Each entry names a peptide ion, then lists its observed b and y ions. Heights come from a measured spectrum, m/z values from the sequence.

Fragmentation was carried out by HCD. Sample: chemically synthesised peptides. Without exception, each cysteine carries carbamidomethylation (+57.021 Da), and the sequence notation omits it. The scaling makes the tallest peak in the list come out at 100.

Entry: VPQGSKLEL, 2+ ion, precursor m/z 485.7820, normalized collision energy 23
[132.102, 2] y(1)
[197.128, 5] b(2)
[261.145, 1] y(2)
[325.187, 2] b(3)
[355.713, 1] b(7)++
[374.229, 1] y(3)
[382.208, 1] b(4)
[387.721, 4] y(7)++
[420.235, 6] b(8)++
[436.248, 100] y(8)++
[469.241, 1] b(5)
[502.324, 1] y(4)
[589.356, 1] y(5)
[597.336, 1] b(6)
[646.377, 8] y(6)
[710.420, 2] b(7)
[774.436, 8] y(7)
[839.462, 3] b(8)
[871.488, 4] y(8)

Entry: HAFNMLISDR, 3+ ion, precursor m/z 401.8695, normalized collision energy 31
[175.119, 47] y(1)
[209.103, 33] b(2)
[290.146, 4] y(2)
[301.131, 1] b(5)++
[356.172, 10] b(3)
[377.178, 51] y(3)
[470.215, 60] b(4)
[490.262, 100] y(4)
[601.255, 38] b(5)
[603.346, 19] y(5)
[714.339, 5] b(6)

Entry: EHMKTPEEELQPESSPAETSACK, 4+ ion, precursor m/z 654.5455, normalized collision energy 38
[147.113, 60] y(1)
[267.109, 63] b(2)
[307.143, 74] y(2)
[378.181, 36] y(3)
[398.149, 19] b(3)
[432.200, 81] y(8)++
[465.213, 59] y(4)
[526.244, 11] b(4)
[556.240, 63] b(9)++
[566.260, 56] y(5)
[612.782, 61] b(10)++
[627.292, 22] b(5)
[676.811, 25] b(11)++
[695.303, 53] y(6)
[696.309, 25] y(13)++
[766.340, 62] y(7)
[863.393, 100] y(8)
[950.425, 15] y(9)
[1037.457, 29] y(10)
[1111.472, 18] b(9)
[1224.557, 21] b(10)